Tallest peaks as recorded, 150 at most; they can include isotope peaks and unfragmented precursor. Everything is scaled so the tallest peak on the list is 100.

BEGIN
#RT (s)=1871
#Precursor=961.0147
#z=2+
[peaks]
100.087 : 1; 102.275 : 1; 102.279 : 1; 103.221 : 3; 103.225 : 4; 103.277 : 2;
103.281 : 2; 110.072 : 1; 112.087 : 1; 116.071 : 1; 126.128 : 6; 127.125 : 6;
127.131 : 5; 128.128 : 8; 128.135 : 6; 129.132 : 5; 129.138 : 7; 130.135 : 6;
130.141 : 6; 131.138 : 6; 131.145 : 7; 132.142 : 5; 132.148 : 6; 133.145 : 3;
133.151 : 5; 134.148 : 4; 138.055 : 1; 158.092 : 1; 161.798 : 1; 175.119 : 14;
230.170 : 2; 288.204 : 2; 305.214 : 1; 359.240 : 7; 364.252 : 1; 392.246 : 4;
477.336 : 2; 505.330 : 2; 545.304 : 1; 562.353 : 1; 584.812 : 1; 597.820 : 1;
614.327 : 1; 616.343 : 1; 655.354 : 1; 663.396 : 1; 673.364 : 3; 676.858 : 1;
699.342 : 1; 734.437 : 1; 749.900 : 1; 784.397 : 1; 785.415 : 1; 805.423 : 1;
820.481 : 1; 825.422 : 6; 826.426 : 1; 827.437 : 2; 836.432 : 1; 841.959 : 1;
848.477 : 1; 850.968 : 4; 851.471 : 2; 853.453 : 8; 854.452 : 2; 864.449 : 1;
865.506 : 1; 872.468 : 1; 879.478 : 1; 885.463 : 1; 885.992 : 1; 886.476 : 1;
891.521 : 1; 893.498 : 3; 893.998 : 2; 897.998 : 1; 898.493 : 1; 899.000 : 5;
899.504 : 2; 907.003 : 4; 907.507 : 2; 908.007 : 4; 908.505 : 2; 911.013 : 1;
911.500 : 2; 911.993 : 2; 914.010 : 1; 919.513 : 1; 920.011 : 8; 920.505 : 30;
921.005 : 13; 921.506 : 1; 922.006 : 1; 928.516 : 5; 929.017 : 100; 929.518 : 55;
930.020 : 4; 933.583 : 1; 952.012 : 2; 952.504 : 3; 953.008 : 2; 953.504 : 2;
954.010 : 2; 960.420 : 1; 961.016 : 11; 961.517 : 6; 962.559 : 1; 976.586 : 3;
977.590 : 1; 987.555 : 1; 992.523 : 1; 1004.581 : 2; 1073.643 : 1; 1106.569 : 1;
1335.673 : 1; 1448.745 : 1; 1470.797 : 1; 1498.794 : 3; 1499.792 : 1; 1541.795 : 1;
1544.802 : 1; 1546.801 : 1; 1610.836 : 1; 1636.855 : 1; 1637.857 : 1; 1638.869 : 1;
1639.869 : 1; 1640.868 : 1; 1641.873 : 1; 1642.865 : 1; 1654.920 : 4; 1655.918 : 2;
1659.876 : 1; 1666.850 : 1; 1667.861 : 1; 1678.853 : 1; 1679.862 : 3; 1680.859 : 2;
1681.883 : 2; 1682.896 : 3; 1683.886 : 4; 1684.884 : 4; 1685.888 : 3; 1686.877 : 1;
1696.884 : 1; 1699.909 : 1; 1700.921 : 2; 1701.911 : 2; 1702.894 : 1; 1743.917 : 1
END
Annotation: 175.119 is y1 +R | 288.204 is y2 +L | 359.240 is y3 +A | 545.304 is y5 +GE | 616.343 is y6 +A | 673.364 is y7 +G | 392.246 is b1 +(+304.21)-S | 505.330 is b2 +I | 562.353 is b3 +G | 663.396 is b4 +T | 734.437 is b5 +A | 848.477 is b6 +N | 1004.581 is b7 +R | 158.092 is y1-NH3 | 655.354 is y7-H2O | 853.453 is y9-CH4SO | 987.555 is b7-NH3 | 1498.794 is b13-CH4SO | 364.252 is a1 | 477.336 is a2 | 820.481 is a6 | 976.586 is a7 | 929.017 is p-CH4SO 2+ | 952.012 is p-H2O 2+ | 952.504 is p-NH3 2+ | 961.016 is p 2+ | 112.087 is imm. R-NH3 | 305.214 is whole tag | 126.128 is tag reporter | 127.125 is tag reporter | 127.131 is tag reporter | 128.128 is tag reporter | 128.135 is tag reporter | 129.132 is tag reporter | 129.138 is tag reporter | 130.135 is tag reporter | 130.141 is tag reporter | 131.138 is tag reporter | 131.145 is tag reporter | 132.142 is tag reporter | 132.148 is tag reporter | 133.145 is tag reporter | 133.151 is tag reporter | 134.148 is tag reporter | 854.452 is y9-CH4SO iso1 | 929.518 is p-CH4SO 2+ iso1 | 930.020 is p-CH4SO 2+ iso2 | 953.008 is p-NH3 2+ iso1 | 953.504 is p-NH3 2+ iso2 | 954.010 is p-NH3 2+ iso3 | 961.517 is p 2+ iso1 | 977.590 is a7 iso1 | 1499.792 is b13-CH4SO iso1
Likeliest peptide: (+304.21)-SIGTANRPM(+15.99)GAGEALR
P(correct): 99%
Mods: a TMTpro tag on the N-terminus and oxidation on M9
Precursor error: -1.2 ppm
Matched intensity: 63%
Cleavages seen: 13 of 15
Taxon: Homo sapiens
Observed mass: 1920.015 Da
Order not fixed by the main ion series: P8-M9, G12-E13

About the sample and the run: Sample source (organism): Homo sapiens. Sample conditions: strain: PC3; fraction: 8. The proteins were cleaved with trypsin. Mass spectrometer Q Exactive, fragmentation HCD.